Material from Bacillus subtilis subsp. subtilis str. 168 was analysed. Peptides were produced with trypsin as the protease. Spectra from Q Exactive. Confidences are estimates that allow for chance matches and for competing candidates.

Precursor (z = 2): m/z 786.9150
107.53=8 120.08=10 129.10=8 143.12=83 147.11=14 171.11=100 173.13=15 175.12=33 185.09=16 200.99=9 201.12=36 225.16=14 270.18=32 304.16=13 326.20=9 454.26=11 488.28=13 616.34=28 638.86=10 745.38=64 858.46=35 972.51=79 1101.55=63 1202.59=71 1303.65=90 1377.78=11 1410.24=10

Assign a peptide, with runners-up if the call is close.
GIVTTENIEQAIER
Match probability: 0.99
Other contenders: none in contention

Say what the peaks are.
171.11	b2
1303.65	y11
143.12	a2
972.51	y8
1202.59	y10
745.38	y6
1101.55	y9
201.12	int(VT)
858.46	y7
175.12	y1
270.18	b3
616.34	y5
173.13	int(VT-CO)
488.28	y4
304.16	y2
454.26	b5-H2O

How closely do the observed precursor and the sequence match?
m/z (calc) = 786.9150; error = 0.0 ppm.

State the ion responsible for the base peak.
The peak at m/z 171.11 is assigned to b2, which represents the first 2 residues (GI), charge 1+.

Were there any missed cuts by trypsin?
No.